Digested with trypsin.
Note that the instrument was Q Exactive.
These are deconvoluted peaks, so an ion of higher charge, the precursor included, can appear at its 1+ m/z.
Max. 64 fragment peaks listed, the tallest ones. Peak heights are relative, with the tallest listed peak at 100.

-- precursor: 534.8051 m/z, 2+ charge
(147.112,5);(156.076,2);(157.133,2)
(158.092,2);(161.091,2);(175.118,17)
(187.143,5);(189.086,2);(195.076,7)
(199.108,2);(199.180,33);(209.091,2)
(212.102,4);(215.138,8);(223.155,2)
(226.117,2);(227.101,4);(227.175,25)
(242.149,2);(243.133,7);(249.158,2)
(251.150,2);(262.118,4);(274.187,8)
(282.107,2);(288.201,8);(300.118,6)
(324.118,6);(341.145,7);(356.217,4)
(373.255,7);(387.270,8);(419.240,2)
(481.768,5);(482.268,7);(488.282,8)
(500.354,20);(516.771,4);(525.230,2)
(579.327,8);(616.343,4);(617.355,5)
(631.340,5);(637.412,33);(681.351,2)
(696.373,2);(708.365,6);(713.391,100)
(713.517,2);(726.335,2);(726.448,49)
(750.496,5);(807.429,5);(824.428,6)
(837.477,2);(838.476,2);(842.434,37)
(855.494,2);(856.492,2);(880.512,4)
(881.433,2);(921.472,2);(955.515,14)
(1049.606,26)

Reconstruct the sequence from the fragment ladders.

The neutral mass of the precursor (m/z 534.8051, 2+) is 1067.596 Da.

y fragments, read from the C-terminus, starting with one water and one proton (19.018):
y1 175.118: +156.100 = R
y2 274.187: +99.069 = V
y3 373.255: +99.068 = V
y4 488.282: +115.027 = D
y5 616.343: +128.061 = Q
y6 713.391: +97.048 = P
y7 842.434: +129.043 = E
y8 955.515: +113.081 = L/I
From: last y ion; to: whole peptide (MH+); difference: 113.09 = L/I

Stepping through the b ions from the N-terminus, beginning from a proton (1.007):
b2 227.175: +226.168 = tentatively L/I + L/I
b3 356.217: +129.042 = E

ILEPQDVVR matches; calculated mass 1067.598 Da. These steps cannot tell L from I.

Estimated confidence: 99%
Assigned peaks: 158.092 -> y1-NH3 | 175.118 -> y1 | 199.108 -> internal-EP-CO | 199.180 -> a2 | 209.091 -> internal-EP-H2O | 215.138 -> internal-LE-CO | 226.117 -> internal-PQ | 227.101 -> internal-EP | 227.175 -> b2 | 243.133 -> internal-LE | 274.187 -> y2 | 341.145 -> internal-PQD | 356.217 -> b3 | 373.255 -> y3 | 488.282 -> y4 | 616.343 -> y5 | 713.391 -> y6 | 824.428 -> y7-H2O | 842.434 -> y7 | 955.515 -> y8